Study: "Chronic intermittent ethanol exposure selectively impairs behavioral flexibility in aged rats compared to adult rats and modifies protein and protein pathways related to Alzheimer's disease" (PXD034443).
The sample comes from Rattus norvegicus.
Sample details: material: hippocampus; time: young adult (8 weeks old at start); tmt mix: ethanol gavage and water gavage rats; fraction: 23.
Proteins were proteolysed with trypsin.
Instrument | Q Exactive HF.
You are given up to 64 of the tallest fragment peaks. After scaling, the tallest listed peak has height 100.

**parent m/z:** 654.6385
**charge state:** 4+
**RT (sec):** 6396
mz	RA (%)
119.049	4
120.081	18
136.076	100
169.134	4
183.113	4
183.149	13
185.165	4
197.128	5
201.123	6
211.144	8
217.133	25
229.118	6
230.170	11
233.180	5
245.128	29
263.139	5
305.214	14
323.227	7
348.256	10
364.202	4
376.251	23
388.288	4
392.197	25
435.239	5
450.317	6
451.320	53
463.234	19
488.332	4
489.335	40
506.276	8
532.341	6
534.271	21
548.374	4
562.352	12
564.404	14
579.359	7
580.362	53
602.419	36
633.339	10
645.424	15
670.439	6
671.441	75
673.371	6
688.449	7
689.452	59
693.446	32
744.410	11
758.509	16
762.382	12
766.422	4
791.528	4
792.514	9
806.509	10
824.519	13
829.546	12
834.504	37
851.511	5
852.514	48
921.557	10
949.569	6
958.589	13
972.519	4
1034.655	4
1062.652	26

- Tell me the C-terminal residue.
  Lysine, written K.

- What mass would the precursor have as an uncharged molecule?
  2614.525 Da, found by subtracting 1.00728 from the m/z and multiplying the difference by 4.

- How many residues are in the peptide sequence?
  Length: 18 residues.

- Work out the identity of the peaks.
  451.320 [y1] | 580.362 [y2] | 693.446 [y3] | 792.514 [y4] | 921.557 [y5] | 376.251 [b1] | 489.335 [b2] | 602.419 [b3] | 689.452 [b4] | 852.514 [b5] | 949.569 [b6] | 1062.652 [b7] | 562.352 [y2-18] | 671.441 [b4-18] | 834.504 [b5-18] | 348.256 [a1] | 824.519 [a5] | 1034.655 [a7] | 183.113 [int. LS-18] | 183.149 [int. PL-28] | 201.123 [int. LS] | 211.144 [int. PL] | 217.133 [int. PF-28] | 229.118 [int. VE] | 245.128 [int. PF] | 392.197 [int. PFF] | 463.234 [int. PFFA] | 534.271 [int. PFFAA] | 633.339 [int. PFFAAV] | 673.371 [int. PLPFFA] | 120.081 [immonium F] | 136.076 [immonium Y] | 305.214 [intact tag]

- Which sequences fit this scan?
  (tmtpro)-ALLSYPLPFFAAVEVLEK(tmtpro)
Assignment confidence: 99%
Also possible: none found

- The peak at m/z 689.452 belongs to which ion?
  Assignment for m/z 689.452: b4, i.e. the first 4 residues (ALLS), charge 1+.

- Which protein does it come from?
  Vesicular inhibitory amino acid transporter (Slc32a1, O35458), residues 390 to 407.

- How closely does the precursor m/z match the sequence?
  The computed m/z is 654.6391; the error is therefore -0.9 ppm.